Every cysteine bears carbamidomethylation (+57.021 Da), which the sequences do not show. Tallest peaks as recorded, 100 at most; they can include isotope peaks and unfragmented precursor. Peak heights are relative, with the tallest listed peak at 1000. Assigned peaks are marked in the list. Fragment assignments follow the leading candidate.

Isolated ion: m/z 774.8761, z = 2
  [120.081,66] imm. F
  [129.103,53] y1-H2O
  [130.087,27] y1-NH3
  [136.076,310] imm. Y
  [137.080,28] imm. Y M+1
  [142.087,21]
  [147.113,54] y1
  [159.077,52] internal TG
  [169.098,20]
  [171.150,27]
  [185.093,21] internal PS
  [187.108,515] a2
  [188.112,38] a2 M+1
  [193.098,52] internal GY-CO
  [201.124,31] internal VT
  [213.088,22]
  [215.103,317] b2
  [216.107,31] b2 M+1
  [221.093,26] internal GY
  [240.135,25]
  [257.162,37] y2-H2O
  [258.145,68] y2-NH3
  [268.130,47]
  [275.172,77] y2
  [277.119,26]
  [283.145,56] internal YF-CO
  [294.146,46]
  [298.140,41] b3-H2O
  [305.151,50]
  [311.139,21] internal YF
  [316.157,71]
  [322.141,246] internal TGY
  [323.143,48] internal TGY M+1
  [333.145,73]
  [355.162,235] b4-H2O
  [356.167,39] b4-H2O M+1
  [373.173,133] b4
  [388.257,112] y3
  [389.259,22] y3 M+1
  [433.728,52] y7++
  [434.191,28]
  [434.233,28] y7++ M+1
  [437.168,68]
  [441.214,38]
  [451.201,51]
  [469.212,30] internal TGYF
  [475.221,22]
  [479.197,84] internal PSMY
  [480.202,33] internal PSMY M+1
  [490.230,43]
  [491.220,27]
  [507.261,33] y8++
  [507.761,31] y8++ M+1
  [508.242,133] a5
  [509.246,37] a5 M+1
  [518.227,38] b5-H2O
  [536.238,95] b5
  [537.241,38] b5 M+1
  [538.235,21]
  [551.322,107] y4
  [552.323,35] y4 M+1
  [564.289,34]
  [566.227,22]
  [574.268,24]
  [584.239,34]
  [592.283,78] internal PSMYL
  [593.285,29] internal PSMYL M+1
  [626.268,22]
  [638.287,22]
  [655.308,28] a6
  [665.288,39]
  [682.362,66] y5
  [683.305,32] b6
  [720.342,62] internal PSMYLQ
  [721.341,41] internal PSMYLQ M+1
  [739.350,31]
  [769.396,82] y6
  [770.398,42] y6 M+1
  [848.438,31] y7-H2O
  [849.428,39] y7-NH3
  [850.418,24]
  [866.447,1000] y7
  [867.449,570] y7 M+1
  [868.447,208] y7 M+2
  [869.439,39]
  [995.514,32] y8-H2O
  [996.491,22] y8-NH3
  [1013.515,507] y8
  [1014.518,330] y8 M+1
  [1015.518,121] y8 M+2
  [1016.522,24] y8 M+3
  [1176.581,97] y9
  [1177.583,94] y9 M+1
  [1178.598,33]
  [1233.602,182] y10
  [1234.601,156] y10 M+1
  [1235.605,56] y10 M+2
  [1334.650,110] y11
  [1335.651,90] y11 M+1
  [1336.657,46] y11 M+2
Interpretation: DVTGYFPSMYLQK
Probability: 99%
Modified residues: none | Theoretical neutral mass: 1547.7330 Da | Bond coverage: 11 of 12 | Observed mass: 1547.738 Da | Residues the ladder does not order: D1-V2

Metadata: Sample origin: Homo sapiens. Spectra were acquired by HCD fragmentation.